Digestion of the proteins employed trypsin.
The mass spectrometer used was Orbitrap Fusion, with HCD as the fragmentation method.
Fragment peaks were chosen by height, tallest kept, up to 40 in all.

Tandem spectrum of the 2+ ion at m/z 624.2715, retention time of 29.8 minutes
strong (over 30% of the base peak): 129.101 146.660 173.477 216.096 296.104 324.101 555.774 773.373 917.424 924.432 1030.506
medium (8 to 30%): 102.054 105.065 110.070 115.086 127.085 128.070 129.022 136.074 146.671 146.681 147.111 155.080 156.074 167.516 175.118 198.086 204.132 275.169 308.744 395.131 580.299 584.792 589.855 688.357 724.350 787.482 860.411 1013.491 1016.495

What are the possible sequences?
1. C(cam)YAEGQTYAGK (confident)

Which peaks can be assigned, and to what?
a2 = 296.10, y9 = 924.43, y1-H2O = 129.10, b2 = 324.10, y3 = 275.17, y2 = 204.13, y1 = 147.11, b3 = 395.13, y7 = 724.35, Y immonium = 136.07, E immonium = 102.05

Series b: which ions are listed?
b2 and b3.

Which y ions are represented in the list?
y1, y2, y3, y7 and y9.

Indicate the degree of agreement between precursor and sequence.
The calculated value is m/z 624.2717, and the resulting error is -0.3 ppm.